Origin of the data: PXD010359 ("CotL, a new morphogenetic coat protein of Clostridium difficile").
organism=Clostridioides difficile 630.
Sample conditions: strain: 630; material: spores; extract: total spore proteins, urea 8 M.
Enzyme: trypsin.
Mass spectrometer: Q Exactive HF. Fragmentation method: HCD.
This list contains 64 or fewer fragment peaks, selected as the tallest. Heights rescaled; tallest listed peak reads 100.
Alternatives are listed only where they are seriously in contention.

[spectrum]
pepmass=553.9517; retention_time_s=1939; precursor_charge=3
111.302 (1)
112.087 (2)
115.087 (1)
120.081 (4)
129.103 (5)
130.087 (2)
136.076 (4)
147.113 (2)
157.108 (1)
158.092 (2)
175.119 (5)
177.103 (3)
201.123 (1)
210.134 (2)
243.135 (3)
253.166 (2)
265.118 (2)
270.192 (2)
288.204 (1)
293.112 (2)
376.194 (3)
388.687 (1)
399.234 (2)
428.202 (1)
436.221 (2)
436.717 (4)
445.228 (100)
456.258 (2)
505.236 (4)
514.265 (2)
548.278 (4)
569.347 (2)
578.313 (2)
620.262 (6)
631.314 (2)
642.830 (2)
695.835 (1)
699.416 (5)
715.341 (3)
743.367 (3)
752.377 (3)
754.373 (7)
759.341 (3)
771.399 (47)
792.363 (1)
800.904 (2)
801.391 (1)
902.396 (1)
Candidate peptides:
1. RIEGISDLRDESNR (prob. 0.99)
PTMs: none
Elemental formula: C66H114N24O26
Calculated mass: 1658.8336 Da
Precursor error: -0.2 ppm
Cleavages seen: 11 of 13
Source protein: DNA gyrase subunit A (gyrA, Q18C90)
Species: Clostridioides difficile
Measured neutral mass: 1658.833 Da
Order not fixed by the main ion series: S6-D7, S12-N13
Peak annotations: {"112.087": "Imm-R-NH3", "157.108": "y1-H2O", "158.092": "y1-NH3", "175.119": "y1", "201.123": "int(IS)", "243.135": "int(IE)", "253.166": "b2-NH3", "270.192": "b2", "376.194": "y3", "388.687": "y6^2+", "399.234": "b3", "436.221": "y7-H2O^2+", "436.717": "y7-NH3^2+", "445.228": "y7^2+", "456.258": "b4", "505.236": "y4", "514.265": "int(LRDE)", "548.278": "precursor-NH3^3+", "569.347": "b5", "578.313": "b10^2+", "620.262": "y5", "631.314": "y11^2+", "642.830": "b11^2+", "695.835": "y12^2+", "743.367": "b13^2+", "752.377": "y13^2+", "754.373": "b7-NH3", "759.341": "y6-NH3", "771.399": "b7"}